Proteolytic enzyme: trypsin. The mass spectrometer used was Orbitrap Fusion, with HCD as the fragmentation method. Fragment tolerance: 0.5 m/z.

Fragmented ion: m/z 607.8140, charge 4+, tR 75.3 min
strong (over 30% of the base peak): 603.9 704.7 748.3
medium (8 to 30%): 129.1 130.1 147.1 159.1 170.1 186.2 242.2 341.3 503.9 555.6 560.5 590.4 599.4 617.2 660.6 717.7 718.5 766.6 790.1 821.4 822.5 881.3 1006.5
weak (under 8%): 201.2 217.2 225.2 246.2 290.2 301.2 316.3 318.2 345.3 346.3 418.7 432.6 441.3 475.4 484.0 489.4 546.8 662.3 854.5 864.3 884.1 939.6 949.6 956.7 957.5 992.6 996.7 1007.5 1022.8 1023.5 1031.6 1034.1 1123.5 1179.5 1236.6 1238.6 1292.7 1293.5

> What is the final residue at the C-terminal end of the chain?
Lysine, K.

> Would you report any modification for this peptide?
No modification to report.

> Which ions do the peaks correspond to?
y1 +K at 147.1, y2 +V at 246.2, y3 +V at 345.3, y8 at 821.4, y9 +K at 949.6, y9++ at 475.4, y10 +G at 1006.5, y10++ at 503.9, y11++ +I at 560.5, y12++ +L at 617.2, y13++ +S at 660.6, y14++ +D at 717.7, y19+++ at 704.7, y20+++ +M at 748.3, b2 +WM at 318.2, b6 at 881.3, b6++ at 441.3, y1-H2O at 129.1, b6-NH3 at 864.3, b9-NH3 at 1179.5, a2 at 290.2, b14+++ or b8++ at 555.6, immonium W at 159.1, y8 isotope at 822.5, y10 isotope at 1007.5

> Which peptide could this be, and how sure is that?
WMDRYEIDSLIGKGSFGQVVK
Probability: 0.99